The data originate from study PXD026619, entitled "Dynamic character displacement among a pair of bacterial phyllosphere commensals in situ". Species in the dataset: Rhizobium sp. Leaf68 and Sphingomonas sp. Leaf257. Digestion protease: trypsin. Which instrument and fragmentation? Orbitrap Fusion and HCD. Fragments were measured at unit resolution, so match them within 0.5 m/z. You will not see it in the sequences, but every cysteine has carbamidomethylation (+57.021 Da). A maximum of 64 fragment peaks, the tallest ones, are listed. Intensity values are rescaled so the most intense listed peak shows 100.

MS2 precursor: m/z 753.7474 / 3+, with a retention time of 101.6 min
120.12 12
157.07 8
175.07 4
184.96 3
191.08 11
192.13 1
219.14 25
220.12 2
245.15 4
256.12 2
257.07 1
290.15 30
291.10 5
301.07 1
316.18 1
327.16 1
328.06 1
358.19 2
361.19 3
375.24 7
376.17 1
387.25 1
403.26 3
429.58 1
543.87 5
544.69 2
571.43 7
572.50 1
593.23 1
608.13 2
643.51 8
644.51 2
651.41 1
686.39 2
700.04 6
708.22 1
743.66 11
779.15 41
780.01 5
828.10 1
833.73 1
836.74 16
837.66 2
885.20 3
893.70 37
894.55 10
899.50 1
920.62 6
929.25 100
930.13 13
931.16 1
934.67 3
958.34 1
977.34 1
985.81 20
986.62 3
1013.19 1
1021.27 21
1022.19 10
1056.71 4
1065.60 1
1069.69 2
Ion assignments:
| m/z | ion |
|---|---|
| 175.07 | y1 |
| 571.43 | y5 |
| 543.87 | y9++ |
| 643.51 | y11++ |
| 700.04 | y12++ |
| 743.66 | y13++ |
| 779.15 | y14++ |
| 836.74 | y15++ |
| 893.70 | y16++ |
| 929.25 | y17++ |
| 985.81 | y18++ |
| 1021.27 | y19++ |
| 1056.71 | y20++ |
| 219.14 | b2 |
| 290.15 | b3 |
| 403.26 | b4 |
| 157.07 | y1-H2O |
| 191.08 | a2 |
| 375.24 | a4 |
| 120.12 | Imm-F |
| 572.50 | y5 iso1 |
ID: FAAIANDASLAQPFRDLAVIR (confidence 99%)
PTMs: none
Chemical formula: C102H163N29O29
Monoisotopic mass: 2258.2172 Da
Intensity explained: 78%
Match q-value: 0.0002
Protein: Tetratricopeptide repeat protein (N4G62_01410, A0ABU5LL75)
Measured neutral mass: 2258.220 Da
Order not shown by the fragments: A11-Q12, P13-D16, L17-I20